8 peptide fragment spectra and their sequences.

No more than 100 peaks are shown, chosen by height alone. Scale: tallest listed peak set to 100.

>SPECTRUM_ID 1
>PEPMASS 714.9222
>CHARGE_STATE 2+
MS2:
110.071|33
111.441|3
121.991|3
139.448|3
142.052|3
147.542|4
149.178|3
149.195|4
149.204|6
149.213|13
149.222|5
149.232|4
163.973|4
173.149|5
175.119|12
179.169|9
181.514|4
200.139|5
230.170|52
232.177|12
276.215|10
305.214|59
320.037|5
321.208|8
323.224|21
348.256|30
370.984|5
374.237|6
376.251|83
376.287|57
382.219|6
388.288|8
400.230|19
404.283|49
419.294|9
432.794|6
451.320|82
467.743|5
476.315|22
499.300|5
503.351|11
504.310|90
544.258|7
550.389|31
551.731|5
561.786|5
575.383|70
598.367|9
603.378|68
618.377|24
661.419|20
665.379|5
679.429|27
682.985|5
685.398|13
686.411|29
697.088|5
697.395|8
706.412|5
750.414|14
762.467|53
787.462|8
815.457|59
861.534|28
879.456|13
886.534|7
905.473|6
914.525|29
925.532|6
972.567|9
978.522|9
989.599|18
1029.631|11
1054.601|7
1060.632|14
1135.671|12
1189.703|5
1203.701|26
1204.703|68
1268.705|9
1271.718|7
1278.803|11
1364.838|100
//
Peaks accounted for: 451.32 [y1 +K(+304.21)]; 550.39 [y2 +V]; 679.43 [y3 +E]; 925.53 [y5 +VM(+15.99)]; 376.25 [b1 +(+304.21)-A]; 504.31 [b2 +Q]; 603.38 [b3 +V]; 750.41 [b4 +M(+15.99)]; 879.46 [b5 +E]; 978.52 [b6 +V]; 661.42 [y3-H2O]; 762.47 [y4-CH4SO]; 861.53 [y5-CH4SO]; 989.60 [y6-CH4SO]; 686.41 [b4-CH4SO]; 815.46 [b5-CH4SO]; 914.53 [b6-CH4SO]; 348.26 [a1]; 476.32 [a2]; 575.38 [a3]; 706.41 [precursor-NH3++]; 305.21 [cleaved tag]
Best hit: (+304.21)-AQVM(+15.99)EVK(+304.21)
ID confidence: 99%
Alternative assignments: none

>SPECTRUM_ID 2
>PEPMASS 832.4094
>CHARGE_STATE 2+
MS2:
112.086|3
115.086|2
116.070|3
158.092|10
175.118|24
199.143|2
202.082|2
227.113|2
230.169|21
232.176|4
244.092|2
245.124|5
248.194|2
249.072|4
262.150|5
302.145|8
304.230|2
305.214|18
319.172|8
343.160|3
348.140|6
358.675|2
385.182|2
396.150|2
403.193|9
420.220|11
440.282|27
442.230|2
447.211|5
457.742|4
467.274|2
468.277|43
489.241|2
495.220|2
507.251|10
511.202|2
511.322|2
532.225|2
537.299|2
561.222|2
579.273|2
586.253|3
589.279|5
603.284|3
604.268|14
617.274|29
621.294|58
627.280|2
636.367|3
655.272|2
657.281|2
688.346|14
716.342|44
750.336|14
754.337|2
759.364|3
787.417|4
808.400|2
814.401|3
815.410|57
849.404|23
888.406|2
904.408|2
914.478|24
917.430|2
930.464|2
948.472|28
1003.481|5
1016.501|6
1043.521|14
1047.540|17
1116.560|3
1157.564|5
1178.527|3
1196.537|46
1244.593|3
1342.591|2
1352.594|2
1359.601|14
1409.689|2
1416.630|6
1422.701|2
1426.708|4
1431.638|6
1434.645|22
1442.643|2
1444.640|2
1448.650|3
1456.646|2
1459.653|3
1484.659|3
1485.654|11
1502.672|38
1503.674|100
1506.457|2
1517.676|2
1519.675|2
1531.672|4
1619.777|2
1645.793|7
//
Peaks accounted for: 175.12 [y1 +R]; 262.15 [y2 +S]; 319.17 [y3 +G]; 420.22 [y4 +T]; 507.25 [y5 +S]; 621.29 [y6 +N]; 750.34 [y7 +E]; 849.40 [y8 +V]; 948.47 [y9 +V]; 1047.54 [y10 +V]; 1196.54 [y11 +C[+45.9877]]; 468.28 [b1 +[+304.2071]-Y]; 617.27 [b2 +C[+45.9877]]; 716.34 [b3 +V]; 815.41 [b4 +V]; 914.48 [b5 +V]; 1043.52 [b6 +E]; 1157.56 [b7 +N]; 1244.59 [b8 +S]; 158.09 [y1-NH3]; 245.12 [y2-NH3]; 302.15 [y3-NH3]; 403.19 [y4-NH3]; 489.24 [y5-H2O]; 603.28 [y6-H2O]; 604.27 [y6-NH3]; 930.46 [y9-H2O]; 1178.53 [y11-H2O]; 440.28 [a1]; 589.28 [a2]; 688.35 [a3]; 787.42 [a4]; 199.14 [int(VV)]; 202.08 [int(NS)]; 244.09 [int(EN)]; 249.07 [int(C[+45.9877]V)]; 343.16 [int(VEN)]; 348.14 [int(C[+45.9877]VV)]; 442.23 [int(VVEN)]; 447.21 [int(C[+45.9877]VVV)]; 112.09 [imm(R-NH3)]; 305.21 [cleaved tag]
Best hit: [+304.2071]-YC[+45.9877]VVVENSTGSR
ID confidence: 90%
Alternative assignments: none

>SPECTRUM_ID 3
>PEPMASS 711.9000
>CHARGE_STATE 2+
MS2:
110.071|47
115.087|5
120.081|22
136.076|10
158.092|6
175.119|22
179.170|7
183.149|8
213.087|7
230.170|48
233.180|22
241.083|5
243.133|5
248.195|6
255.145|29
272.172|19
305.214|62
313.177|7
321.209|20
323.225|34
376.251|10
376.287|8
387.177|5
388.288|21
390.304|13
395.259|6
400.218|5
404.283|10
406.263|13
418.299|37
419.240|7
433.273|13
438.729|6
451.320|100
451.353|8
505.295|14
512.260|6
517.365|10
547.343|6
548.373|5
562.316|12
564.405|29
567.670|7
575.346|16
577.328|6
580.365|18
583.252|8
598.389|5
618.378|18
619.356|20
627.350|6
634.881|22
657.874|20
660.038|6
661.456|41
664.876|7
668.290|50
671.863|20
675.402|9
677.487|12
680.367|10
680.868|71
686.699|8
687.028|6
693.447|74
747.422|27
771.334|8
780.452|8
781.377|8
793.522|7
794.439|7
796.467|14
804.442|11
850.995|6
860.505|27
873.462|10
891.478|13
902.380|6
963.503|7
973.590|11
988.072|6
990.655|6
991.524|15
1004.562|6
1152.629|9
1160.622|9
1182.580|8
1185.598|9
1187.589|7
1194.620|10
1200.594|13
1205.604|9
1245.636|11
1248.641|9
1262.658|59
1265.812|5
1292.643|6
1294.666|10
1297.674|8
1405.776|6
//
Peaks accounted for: 175.12 [y1 +R]; 272.17 [y2 +P]; 419.24 [y3 +F]; 619.36 [y5 +SL]; 433.27 [b1 +(+304.21)-Q]; 562.32 [b2 +E]; 675.40 [b3 +L]; 804.44 [b4 +E]; 891.48 [b5 +S]; 1004.56 [b6 +L]; 158.09 [y1-NH3]; 255.15 [y2-NH3]; 873.46 [b5-H2O]; 120.08 [imm(F)]; 305.21 [cleaved tag]
Best hit: (+304.21)-QELESLFPR
ID confidence: 90%
Alternative assignments: none

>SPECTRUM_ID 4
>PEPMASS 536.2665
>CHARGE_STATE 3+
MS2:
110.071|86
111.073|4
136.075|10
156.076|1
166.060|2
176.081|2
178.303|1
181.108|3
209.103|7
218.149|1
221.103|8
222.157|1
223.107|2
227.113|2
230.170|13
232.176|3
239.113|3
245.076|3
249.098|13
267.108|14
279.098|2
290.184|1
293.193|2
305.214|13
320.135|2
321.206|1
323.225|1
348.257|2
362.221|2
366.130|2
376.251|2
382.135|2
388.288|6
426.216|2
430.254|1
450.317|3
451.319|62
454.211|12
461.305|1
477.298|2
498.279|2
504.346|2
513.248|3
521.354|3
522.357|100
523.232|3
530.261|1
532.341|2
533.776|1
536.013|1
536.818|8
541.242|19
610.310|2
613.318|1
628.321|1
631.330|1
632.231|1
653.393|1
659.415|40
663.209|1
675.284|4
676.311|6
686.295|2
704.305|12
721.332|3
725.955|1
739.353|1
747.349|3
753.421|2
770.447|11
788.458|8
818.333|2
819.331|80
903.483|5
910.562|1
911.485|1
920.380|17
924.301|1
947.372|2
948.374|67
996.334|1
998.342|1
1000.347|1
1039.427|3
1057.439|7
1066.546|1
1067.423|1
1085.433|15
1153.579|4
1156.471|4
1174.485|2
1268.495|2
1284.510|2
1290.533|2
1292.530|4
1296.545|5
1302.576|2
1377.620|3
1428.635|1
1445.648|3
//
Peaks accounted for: 451.32 [y1 +K[+304.2071]]; 522.36 [y2 +A]; 659.42 [y3 +H]; 788.46 [y4 +E]; 903.48 [y5 +D]; 1066.55 [y6 +Y]; 533.78 [y6++]; 1153.58 [y7 +S]; 454.21 [b1 +[+304.2071]-C[+45.9877]]; 541.24 [b2 +S]; 704.31 [b3 +Y]; 819.33 [b4 +D]; 948.37 [b5 +E]; 1085.43 [b6 +H]; 1156.47 [b7 +A]; 504.35 [y2-H2O]; 770.45 [y4-H2O]; 523.23 [b2-H2O]; 686.30 [b3-H2O]; 1067.42 [b6-H2O]; 426.22 [a1]; 513.25 [a2]; 676.31 [a3]; 920.38 [a5]; 1057.44 [a6]; 530.26 [precursor-H2O+++]; 181.11 [int(HA-CO)]; 209.10 [int(HA)]; 239.11 [int(EH-CO)]; 245.08 [int(DE)]; 249.10 [int(EH-H2O)]; 267.11 [int(EH)]; 279.10 [int(YD)]; 366.13 [int(SYD)]; 382.14 [int(DEH)]; 110.07 [imm(H)]; 136.08 [imm(Y)]; 305.21 [cleaved tag]; 111.07 [imm(H) isotope]
Best hit: [+304.2071]-C[+45.9877]SYDEHAK[+304.2071]
ID confidence: 90%
Alternative assignments: none

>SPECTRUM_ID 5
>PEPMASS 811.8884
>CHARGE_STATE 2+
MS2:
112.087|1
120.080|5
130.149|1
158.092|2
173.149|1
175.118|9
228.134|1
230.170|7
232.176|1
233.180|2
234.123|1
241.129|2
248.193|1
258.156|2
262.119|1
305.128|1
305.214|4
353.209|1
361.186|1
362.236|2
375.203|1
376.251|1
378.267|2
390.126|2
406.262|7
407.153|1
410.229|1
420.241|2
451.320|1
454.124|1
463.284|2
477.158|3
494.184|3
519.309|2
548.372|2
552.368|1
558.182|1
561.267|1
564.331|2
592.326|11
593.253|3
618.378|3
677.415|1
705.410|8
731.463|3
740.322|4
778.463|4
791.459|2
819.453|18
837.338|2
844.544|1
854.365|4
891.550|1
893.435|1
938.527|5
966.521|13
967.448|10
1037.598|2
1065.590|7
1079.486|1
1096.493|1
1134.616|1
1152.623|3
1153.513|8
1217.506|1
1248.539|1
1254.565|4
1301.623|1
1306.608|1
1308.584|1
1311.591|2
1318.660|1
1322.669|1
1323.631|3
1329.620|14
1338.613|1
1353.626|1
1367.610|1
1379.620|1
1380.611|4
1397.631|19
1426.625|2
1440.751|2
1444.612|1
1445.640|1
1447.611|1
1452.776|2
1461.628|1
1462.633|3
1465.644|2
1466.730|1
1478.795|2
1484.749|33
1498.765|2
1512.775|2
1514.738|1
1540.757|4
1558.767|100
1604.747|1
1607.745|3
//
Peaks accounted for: 175.12 [y1 +R]; 558.18 [y4 +SC[+45.9877]M[+15.9949]]; 1217.51 [y10]; 406.26 [b1 +[+304.2071]-T]; 463.28 [b2 +G]; 592.33 [b3 +E]; 705.41 [b4 +L]; 819.45 [b5 +N]; 966.52 [b6 +F]; 1065.59 [b7 +V]; 1152.62 [b8 +S]; 1301.62 [b9 +C[+45.9877]]; 158.09 [y1-NH3]; 258.16 [y2-CH4SO]; 305.13 [y2-NH3]; 407.15 [y3-CH4SO]; 454.12 [y3-NH3]; 494.18 [y4-CH4SO]; 593.25 [y5-CH4SO]; 740.32 [y6-CH4SO]; 854.37 [y7-CH4SO]; 967.45 [y8-CH4SO]; 1096.49 [y9-CH4SO]; 1153.51 [y10-CH4SO]; 1134.62 [b8-H2O]; 378.27 [a1]; 564.33 [a3]; 677.42 [a4]; 791.46 [a5]; 938.53 [a6]; 1037.60 [a7]; 361.19 [int(NFV)]; 375.20 [int(LNF)]; 112.09 [imm(R-NH3)]; 120.08 [imm(F)]; 305.21 [cleaved tag]
Best hit: [+304.2071]-TGELNFVSC[+45.9877]M[+15.9949]R
ID confidence: 90%
Alternative assignments: none

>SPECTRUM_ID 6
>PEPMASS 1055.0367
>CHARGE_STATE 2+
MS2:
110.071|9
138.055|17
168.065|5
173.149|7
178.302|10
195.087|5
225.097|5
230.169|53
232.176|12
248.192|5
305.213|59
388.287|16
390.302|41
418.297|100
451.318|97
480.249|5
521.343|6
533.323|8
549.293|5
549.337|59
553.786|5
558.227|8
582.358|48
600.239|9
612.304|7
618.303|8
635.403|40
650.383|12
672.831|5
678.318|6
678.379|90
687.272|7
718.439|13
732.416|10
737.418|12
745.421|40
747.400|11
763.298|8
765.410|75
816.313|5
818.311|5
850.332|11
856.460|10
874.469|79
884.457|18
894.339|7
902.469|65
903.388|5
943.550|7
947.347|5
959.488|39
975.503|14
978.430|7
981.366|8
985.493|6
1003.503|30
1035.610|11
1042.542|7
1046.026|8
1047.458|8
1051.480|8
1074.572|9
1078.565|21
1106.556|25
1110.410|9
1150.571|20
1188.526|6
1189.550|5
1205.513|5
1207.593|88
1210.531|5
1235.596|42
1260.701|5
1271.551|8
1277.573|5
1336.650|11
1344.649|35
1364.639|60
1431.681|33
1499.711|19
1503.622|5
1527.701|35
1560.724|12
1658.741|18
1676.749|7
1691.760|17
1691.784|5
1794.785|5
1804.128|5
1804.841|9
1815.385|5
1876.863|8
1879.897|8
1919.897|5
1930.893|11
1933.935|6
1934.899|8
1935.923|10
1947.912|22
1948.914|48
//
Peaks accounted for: 451.32 [y1 +K(+304.21)]; 582.36 [y2 +M]; 745.42 [y3 +Y]; 874.47 [y4 +E]; 1003.50 [y5 +E]; 1150.57 [y6 +F]; 1207.59 [y7 +G]; 1344.65 [y8 +H]; 672.83 [y8++]; 1431.68 [y9 +S]; 1560.72 [y10 +E]; 1691.76 [y11 +M]; 418.30 [b1 +(+304.21)-L]; 549.34 [b2 +M]; 678.38 [b3 +E]; 765.41 [b4 +S]; 902.47 [b5 +H]; 959.49 [b6 +G]; 480.25 [b6++]; 1106.56 [b7 +F]; 553.79 [b7++]; 1235.60 [b8 +E]; 618.30 [b8++]; 1364.64 [b9 +E]; 1527.70 [b10 +Y]; 1658.74 [b11 +M]; 856.46 [y4-H2O]; 985.49 [y5-H2O]; 747.40 [b4-H2O]; 884.46 [b5-H2O]; 390.30 [a1]; 521.34 [a2]; 650.38 [a3]; 737.42 [a4]; 1078.57 [a7]; 1336.65 [a9]; 1499.71 [a10]; 1046.03 [precursor-H2O++]; 195.09 [int(HG)]; 225.10 [int(SH)]; 110.07 [imm(H)]; 305.21 [cleaved tag]
Best hit: (+304.21)-LMESHGFEEYMK(+304.21)
ID confidence: 99%
Alternative assignments: none

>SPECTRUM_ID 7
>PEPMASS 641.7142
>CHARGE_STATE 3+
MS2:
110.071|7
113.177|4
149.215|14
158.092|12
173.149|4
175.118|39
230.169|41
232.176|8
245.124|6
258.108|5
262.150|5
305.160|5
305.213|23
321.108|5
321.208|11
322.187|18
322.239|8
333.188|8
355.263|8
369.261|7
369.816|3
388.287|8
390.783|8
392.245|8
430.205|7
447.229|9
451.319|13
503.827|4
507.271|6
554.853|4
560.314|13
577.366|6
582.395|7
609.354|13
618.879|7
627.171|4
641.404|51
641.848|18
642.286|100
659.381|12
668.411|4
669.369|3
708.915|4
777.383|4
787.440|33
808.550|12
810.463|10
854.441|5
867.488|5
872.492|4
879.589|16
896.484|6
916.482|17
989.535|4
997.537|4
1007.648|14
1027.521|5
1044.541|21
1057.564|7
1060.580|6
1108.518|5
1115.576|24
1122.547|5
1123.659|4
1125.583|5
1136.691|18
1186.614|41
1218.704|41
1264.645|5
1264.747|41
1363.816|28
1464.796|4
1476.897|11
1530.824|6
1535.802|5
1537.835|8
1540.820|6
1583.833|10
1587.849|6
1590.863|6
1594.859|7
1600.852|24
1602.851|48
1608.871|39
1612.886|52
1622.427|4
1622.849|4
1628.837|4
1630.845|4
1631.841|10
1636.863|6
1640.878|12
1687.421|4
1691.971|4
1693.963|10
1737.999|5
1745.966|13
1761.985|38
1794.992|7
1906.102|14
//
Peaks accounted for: 175.12 [y1 +R]; 262.15 [y2 +S]; 333.19 [y3 +A]; 447.23 [y4 +N]; 560.31 [y5 +L]; 659.38 [y6 +V]; 787.44 [y7 +Q]; 916.48 [y8 +E]; 1044.54 [y9 +Q]; 1115.58 [y10 +A]; 1186.61 [y11 +A]; 369.26 [b1++ +(+304.21)-K(+304.21)]; 808.55 [b2 +A]; 879.59 [b3 +A]; 1007.65 [b4 +Q]; 1136.69 [b5 +E]; 1264.75 [b6 +Q]; 1363.82 [b7 +V]; 1476.90 [b8 +L]; 158.09 [y1-NH3]; 245.12 [y2-NH3]; 430.21 [y4-NH3]; 1027.52 [y9-NH3]; 305.21 [cleaved tag]
Best hit: (+304.21)-K(+304.21)AAQEQVLNASR
ID confidence: 99%
Alternative assignments: none

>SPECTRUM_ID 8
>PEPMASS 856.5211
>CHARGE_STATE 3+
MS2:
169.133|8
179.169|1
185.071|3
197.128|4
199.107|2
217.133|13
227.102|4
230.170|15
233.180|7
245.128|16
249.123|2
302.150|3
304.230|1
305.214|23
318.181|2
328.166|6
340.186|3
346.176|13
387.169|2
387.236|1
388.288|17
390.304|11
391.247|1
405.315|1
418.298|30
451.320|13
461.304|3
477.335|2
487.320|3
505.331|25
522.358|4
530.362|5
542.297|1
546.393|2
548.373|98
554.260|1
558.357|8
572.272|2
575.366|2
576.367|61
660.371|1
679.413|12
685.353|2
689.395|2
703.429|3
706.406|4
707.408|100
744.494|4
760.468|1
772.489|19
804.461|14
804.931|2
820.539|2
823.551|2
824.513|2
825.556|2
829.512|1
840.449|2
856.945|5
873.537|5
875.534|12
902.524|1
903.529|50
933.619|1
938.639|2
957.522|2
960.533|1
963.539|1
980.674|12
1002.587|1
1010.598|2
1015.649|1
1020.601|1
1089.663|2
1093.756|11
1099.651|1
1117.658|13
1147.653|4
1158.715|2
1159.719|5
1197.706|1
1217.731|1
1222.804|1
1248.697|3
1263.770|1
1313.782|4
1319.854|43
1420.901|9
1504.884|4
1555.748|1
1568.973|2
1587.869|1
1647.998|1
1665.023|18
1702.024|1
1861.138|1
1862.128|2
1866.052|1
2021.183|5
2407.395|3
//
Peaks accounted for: 451.32 [y1 +K(+304.21)]; 548.37 [y2 +P]; 980.67 [y3 +K(+304.21)]; 1093.76 [y4 +L]; 1222.80 [y5 +E]; 1319.85 [y6 +P]; 1420.90 [y7 +T]; 1665.02 [y9 +PF]; 1861.14 [y11 +PV]; 418.30 [b1 +(+304.21)-L]; 505.33 [b2 +S]; 576.37 [b3 +A]; 707.41 [b4 +M]; 804.46 [b5 +P]; 903.53 [b6 +V]; 1147.65 [b8 +PF]; 1248.70 [b9 +T]; 1587.87 [b12 +PEL]; 1010.60 [b13++ +K(+304.21)]; 530.36 [y2-H2O]; 1648.00 [y9-NH3]; 873.54 [y10-H2O++]; 487.32 [b2-H2O]; 558.36 [b3-H2O]; 689.40 [b4-H2O]; 390.30 [a1]; 477.34 [a2]; 679.41 [a4]; 875.53 [a6]; 169.13 [int(PV-CO)]; 197.13 [int(PV)]; 199.11 [int(TP)]; 217.13 [int(PF-CO)]; 227.10 [int(PE)]; 245.13 [int(PF)]; 249.12 [int(FT)]; 328.17 [int(MPV)]; 340.19 [int(PEL)]; 346.18 [int(PFT)]; 387.17 [int(SAMP)]; 542.30 [int(PVPFT)]; 546.39 [int(LK(+304.21))]; 572.27 [int(PFTPE)]; 685.35 [int(PFTPEL)]; 772.49 [int(PELK(+304.21))]; 305.21 [cleaved tag]; 1862.13 [y11 isotope]
Best hit: (+304.21)-LSAMPVPFTPELK(+304.21)PK(+304.21)
ID confidence: 99%
Alternative assignments: none

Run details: Material from Mus musculus was analysed. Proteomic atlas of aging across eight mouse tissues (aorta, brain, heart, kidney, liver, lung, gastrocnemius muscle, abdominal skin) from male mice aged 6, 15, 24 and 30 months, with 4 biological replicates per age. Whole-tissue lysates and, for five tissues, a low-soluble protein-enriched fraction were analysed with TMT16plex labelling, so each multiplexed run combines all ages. Digestion protease: trypsin. Recorded on Orbitrap Fusion Lumos.